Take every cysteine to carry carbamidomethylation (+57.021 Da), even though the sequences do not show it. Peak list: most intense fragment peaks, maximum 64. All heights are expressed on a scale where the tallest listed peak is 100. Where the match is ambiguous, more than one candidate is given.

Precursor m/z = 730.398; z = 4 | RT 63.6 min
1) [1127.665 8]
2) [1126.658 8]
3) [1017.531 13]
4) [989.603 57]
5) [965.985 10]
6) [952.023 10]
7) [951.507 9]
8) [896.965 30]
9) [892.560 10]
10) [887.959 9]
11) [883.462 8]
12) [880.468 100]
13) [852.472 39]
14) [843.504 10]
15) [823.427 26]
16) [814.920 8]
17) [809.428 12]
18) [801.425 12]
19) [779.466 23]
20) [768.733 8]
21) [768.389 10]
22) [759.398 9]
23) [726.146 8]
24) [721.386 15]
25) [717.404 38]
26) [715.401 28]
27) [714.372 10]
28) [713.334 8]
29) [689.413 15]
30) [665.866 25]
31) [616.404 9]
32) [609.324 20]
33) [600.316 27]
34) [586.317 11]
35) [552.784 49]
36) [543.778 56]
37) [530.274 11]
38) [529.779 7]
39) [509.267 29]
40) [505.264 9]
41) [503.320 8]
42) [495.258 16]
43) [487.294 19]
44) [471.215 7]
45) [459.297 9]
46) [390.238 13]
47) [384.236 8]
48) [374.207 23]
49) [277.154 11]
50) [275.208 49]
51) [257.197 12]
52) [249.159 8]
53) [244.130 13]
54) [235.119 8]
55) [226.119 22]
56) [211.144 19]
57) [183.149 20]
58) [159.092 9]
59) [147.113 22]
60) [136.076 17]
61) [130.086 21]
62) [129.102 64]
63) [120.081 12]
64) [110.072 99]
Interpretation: NIRYGLYHSLLEWFHPLYLLDKK
Estimated confidence: 99%
Calculated monoisotopic mass: 2917.5643 Da
Measured neutral mass: 2917.563 Da
Residues whose order the peaks leave open: N1-R3, Y4-L6, E12-W13, P16-L17
Explained peaks: 110.072 is imm(H), 120.081 is imm(F), 129.102 is y1-H2O, 130.086 is y1-NH3, 136.076 is imm(Y), 147.113 is y1, 159.092 is imm(W), 183.149 is int(PL-CO), 211.144 is int(PL), 235.119 is int(HP), 244.130 is int(DK), 249.159 is int(LY-CO), 257.197 is y2-H2O, 275.208 is y2, 277.154 is int(LY), 374.207 is int(PLY), 384.236 is b3, 390.238 is y3, 471.215 is int(WFH), 487.294 is int(PLYL), 503.320 is y4, 505.264 is int(YLLD), 509.267 is b8++, 530.274 is b4-NH3, 543.778 is b9-H2O++, 552.784 is b9++, 600.316 is b10-H2O++, 609.324 is b10++, 616.404 is y5, 665.866 is b11++, 689.413 is a6, 715.401 is int(PLYLLD), 717.404 is b6, 721.386 is b12-H2O++, 726.146 is prec-NH3++++, 768.389 is b18+++, 779.466 is y6, 814.920 is b13-NH3++, 823.427 is b13++, 852.472 is a7, 880.468 is b7, 887.959 is b14-H2O++, 896.965 is b14++, 989.603 is y8, 1017.531 is b8, 1126.658 is y9, 1127.665 is y9 iso1

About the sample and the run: Species of origin: Homo sapiens. The proteins underwent trypsin digestion. Dissociation method: HCD.